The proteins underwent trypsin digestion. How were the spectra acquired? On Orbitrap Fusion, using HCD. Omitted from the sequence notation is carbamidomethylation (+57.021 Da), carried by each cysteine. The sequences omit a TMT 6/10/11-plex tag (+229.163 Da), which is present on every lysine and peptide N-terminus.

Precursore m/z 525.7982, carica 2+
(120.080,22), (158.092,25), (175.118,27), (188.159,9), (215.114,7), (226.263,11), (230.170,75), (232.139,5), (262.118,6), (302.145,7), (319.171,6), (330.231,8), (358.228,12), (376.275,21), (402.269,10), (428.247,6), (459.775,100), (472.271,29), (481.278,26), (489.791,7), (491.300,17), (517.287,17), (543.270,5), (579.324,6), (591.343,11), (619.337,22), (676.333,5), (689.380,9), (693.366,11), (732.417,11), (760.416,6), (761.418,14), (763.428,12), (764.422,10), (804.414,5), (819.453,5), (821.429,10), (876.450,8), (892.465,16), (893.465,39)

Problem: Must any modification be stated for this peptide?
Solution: Nope.

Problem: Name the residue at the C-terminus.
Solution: R, that is, arginine.

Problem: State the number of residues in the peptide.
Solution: Length: 7 residues.

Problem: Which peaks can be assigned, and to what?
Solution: 175.118 (y1+), 232.139 (y2+), 319.171 (y3+), 579.324 (y5+), 693.366 (y6+), 358.228 (b1+), 472.271 (b2+), 619.337 (b3+), 732.417 (b4+), 819.453 (b5+), 158.092 (y1-NH3+), 215.114 (y2-NH3+), 302.145 (y3-NH3+), 676.333 (y6-NH3+), 330.231 (a1+), 591.343 (a3+), 517.287 (parent-NH3++), 120.080 (imm F), 230.170 (cleaved tag)

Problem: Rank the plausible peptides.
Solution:
- QNFLSGR (confidence 0.99)

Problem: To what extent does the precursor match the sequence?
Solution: The expected m/z is 525.7983, making the error -0.2 ppm.